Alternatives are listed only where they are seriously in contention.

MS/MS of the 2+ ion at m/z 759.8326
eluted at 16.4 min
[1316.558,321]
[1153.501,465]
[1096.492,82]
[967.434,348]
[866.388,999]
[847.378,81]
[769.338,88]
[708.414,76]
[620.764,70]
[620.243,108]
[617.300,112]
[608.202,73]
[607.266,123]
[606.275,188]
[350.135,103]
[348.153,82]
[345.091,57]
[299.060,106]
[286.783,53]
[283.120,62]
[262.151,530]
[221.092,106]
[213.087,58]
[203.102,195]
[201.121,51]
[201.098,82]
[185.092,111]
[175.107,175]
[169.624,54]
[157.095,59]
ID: TTYGETPYGGDTEK
Reliability: confident, 99%
Mods: none | Calculated mass: 1517.6522 Da | Mass error: -1.0 ppm | Matched intensity: 65% | Cleavages seen: 7 of 13 | Precursor neutral mass: 1517.651 Da
Interpreted peaks: a2 at 175.11; b2-H2O at 185.09; b2 at 203.10; internal YG at 221.09; b3-H2O at 348.15; internal YGE at 350.14; y6 at 606.28; y7 at 769.34; y8 at 866.39; y9 at 967.43; y10 at 1096.49; y11 at 1153.50; y12 at 1316.56

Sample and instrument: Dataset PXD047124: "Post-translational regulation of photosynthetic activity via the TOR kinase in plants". Derived from Nicotiana benthamiana. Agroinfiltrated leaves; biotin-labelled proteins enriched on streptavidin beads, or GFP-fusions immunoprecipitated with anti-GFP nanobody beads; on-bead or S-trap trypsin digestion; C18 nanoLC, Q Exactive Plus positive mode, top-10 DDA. Experimental condition: material: leaf; treatment: biotin labelling; time: 30 min; extract: streptavidin enrichment of biotinylated proteins. Peptides were produced with trypsin as the protease. Fragmentation mode: HCD.